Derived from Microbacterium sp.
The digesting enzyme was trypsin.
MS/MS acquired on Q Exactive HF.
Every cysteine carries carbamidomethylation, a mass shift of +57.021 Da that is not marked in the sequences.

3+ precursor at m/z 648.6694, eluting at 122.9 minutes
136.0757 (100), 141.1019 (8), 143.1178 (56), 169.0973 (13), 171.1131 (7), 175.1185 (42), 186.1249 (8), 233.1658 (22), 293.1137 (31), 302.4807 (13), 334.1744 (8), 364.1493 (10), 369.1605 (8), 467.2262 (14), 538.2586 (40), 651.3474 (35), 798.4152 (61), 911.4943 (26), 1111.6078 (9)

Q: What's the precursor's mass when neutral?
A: 1942.986 Da. Working: subtract the proton mass 1.00728 from the m/z, then multiply by 3.

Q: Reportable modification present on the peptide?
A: No reportable modification.

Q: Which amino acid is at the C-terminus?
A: Arginine [R].

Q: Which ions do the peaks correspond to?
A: 136.0757: immonium Y, 141.1019: internal AP-CO, 143.1178: a_2, 169.0973: internal AP, 171.1131: b_2, 175.1185: y_1, 293.1137: internal YE, 334.1744: b_3, 364.1493: internal YEA, 467.2262: y_3, 538.2586: y_4, 651.3474: y_5, 798.4152: y_6, 911.4943: y_7, 1111.6078: y_9

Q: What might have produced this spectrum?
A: GIYEAPAMSLLFIAYER, probability 0.95

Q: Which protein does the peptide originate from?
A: Argininosuccinate synthase (argG, A0ACD4B6H0, Microbacterium maritypicum), residues 290 to 306.

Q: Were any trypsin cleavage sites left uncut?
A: Zero.

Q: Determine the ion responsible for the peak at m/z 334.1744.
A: m/z 334.1744: b_3, the first 3 residues (GIY), charge 1+.

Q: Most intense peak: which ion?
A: The ion at m/z 136.0757 is immonium Y, corresponding to the immonium ion of tyrosine.